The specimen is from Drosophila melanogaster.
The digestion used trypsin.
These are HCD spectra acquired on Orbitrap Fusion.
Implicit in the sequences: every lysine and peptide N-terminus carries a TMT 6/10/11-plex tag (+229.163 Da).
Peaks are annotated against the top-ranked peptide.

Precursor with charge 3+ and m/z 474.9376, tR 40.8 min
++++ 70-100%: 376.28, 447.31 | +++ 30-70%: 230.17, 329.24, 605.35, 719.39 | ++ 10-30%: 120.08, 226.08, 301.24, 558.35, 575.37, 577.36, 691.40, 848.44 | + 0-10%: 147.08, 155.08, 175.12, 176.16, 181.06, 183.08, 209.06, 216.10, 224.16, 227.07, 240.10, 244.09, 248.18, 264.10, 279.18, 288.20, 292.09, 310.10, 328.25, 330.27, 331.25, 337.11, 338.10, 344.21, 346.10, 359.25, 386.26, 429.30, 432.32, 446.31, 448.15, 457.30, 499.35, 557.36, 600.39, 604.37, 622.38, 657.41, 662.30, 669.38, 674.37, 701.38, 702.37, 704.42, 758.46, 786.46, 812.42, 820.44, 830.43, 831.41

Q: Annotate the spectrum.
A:
y1+: 376.28
y2+: 447.31
y2++: 224.16
y3+: 575.37
y4+: 704.42
b1+: 329.24
b3+: 605.35
b4+: 719.39
b5+: 848.44
y1-NH3+: 359.25
y2-H2O+: 429.30
y3-H2O+: 557.36
y3-NH3+: 558.35
b4-H2O+: 701.38
b4-NH3+: 702.37
b5-H2O+: 830.43
b5-NH3+: 831.41
a1+: 301.24
a3+: 577.36
a4+: 691.40
a5+: 820.44
internal EN-CO: 216.10
internal EN-H2O: 226.08
internal EN: 244.09
immonium F: 120.08
whole tag: 230.17

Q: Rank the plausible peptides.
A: VFENEQAK (0.99)

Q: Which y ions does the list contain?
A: y1, y2, y3 and y4.

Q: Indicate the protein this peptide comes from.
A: Titin (sls, Q9I7U4), residues 4405 to 4412; the same sequence is also encoded elsewhere (other genes: 1).

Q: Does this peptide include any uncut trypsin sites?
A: Missed cleavages: none.

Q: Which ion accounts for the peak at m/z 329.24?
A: That's b1+ at m/z 329.24, in other words the first residue (V), charge 1+.